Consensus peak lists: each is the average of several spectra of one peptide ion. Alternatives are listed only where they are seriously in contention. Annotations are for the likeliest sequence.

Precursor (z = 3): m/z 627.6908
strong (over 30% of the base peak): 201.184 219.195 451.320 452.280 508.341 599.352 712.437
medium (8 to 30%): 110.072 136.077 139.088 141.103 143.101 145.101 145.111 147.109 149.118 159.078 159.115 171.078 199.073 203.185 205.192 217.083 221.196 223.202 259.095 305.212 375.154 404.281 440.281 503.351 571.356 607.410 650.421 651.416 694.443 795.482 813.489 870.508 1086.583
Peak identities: y1 +K(itraq8) at 451.320 | y2 +G at 508.341 | y3 +V at 607.410 | y4 +S at 694.443 | b1 +(itraq8)-F at 452.280 | b2 +F at 599.352 | b3 +I at 712.437 | b4 +T at 813.489 | b5 +G at 870.508 | b7 +TD at 1086.583 | a2 at 571.356 | TG internal at 159.078 | TD-H2O internal at 199.073 | TD internal at 217.083 | TGTD internal at 375.154 | tag ion at 305.212
Candidates, best first:
- (itraq8)-FFITGTDTSVGK(itraq8) - 99%
Monoisotopic mass: 1880.0505 Da
Cleavages seen: 10 of 11
Source protein: ATP-dependent dethiobiotin synthetase BioD 2 (bioD2, P0A6E9)
Protein positions: 5-16

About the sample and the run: The sample was sourced from Escherichia coli. Ions fragmented via HCD.